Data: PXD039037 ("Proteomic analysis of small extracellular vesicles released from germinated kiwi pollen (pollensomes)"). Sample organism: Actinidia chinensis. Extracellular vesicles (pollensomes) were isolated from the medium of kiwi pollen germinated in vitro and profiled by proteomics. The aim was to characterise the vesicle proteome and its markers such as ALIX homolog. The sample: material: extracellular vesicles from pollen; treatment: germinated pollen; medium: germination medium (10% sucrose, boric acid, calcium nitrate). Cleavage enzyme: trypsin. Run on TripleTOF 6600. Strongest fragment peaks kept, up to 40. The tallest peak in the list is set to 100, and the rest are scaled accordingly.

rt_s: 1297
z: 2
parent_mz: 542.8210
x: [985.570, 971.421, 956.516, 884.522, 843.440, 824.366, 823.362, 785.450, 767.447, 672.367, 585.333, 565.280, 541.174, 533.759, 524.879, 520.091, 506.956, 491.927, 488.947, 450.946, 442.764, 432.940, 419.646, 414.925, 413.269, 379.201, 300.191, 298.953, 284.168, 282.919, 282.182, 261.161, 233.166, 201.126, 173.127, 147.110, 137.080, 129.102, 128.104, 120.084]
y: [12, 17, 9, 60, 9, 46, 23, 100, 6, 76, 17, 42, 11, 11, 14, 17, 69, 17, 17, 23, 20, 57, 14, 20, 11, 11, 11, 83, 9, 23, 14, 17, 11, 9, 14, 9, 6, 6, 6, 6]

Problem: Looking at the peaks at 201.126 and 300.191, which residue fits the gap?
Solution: A difference of 99.065 is observed; it matches valine (V), residue mass 99.068.

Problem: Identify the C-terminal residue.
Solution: It is lysine (K).

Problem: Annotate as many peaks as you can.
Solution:
129.10	y(1)-H2O+
147.11	y(1)+
173.13	a(2)+
201.13	b(2)+
282.18	b(3)-H2O+
284.17	y(2)+
300.19	b(3)+
413.27	b(4)+
442.76	y(8)++
585.33	y(5)+
672.37	y(6)+
767.45	y(7)-H2O+
785.45	y(7)+
884.52	y(8)+
985.57	y(9)+

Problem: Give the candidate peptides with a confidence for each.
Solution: VTVISTSLHK, probability 99%